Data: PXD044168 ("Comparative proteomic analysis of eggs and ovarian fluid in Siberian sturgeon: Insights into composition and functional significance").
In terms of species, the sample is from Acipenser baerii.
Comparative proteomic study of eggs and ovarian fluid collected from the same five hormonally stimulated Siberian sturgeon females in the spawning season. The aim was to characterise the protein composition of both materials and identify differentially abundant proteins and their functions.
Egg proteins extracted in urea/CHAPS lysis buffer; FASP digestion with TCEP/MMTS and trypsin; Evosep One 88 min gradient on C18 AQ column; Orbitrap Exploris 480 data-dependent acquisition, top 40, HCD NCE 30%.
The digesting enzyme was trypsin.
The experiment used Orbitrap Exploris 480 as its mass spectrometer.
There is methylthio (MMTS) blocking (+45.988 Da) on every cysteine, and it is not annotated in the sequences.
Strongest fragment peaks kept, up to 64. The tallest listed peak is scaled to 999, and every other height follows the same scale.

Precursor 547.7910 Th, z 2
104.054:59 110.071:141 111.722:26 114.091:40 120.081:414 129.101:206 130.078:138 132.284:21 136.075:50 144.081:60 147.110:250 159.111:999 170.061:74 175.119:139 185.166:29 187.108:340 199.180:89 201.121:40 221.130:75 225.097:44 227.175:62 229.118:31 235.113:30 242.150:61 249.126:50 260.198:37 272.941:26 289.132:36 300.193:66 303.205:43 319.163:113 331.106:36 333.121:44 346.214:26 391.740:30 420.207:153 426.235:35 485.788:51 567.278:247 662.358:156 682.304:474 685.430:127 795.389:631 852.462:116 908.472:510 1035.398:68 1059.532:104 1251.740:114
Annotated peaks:
* 159.111 = a2+
* 795.389 = y7+
* 908.472 = y8+
* 682.304 = y6+
* 120.081 = Imm-F
* 187.108 = b2+
* 147.110 = y1+
* 567.278 = y5+
* 129.101 = y1-H2O+
* 420.207 = y4+
* 319.163 = y3+
* 199.180 = internal IL-CO
* 300.193 = b3+
* 227.175 = internal IL
* 229.118 = internal LD
Proposed peptides:
1. SVILDFTGDK, probability 0.99
Modified residues: none
Formula: C49H79N11O17
Error: +1.7 ppm
Intensity explained: 68%
Bond coverage: 7 of 9
Observed mass: 1093.567 Da
Order not fixed by the main ion series: S1-V2, G8-D9